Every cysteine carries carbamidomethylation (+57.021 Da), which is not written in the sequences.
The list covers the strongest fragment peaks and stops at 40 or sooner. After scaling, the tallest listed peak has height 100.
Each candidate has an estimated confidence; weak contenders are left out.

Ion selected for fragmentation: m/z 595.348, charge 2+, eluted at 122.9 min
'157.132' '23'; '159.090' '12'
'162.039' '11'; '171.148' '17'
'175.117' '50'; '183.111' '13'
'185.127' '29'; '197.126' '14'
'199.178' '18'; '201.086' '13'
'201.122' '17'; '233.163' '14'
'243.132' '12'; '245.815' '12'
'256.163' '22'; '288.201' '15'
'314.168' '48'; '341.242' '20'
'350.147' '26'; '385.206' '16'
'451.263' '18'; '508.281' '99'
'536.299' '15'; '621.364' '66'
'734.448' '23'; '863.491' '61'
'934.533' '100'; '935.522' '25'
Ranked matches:
- AAIAELLGYLR (prob. 99%)
PTMs: none
Formula: C55H92N14O15
Explained intensity: 74%
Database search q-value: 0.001
Residues whose order the peaks leave open: A1-I3
Peak identities: y8 = 934.533 | y4 = 508.281 | y5 = 621.364 | y7 = 863.491 | y1 = 175.117 | internal IAE = 314.168 | internal AI = 185.127 | internal AI-CO = 157.132 | y6 = 734.448 | b3 = 256.163 | y3 = 451.263 | internal AIAE = 385.206 | y2 = 288.201 | internal AE = 201.086 | internal EL = 243.132

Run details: The digestion used trypsin. Acquired on Q Exactive.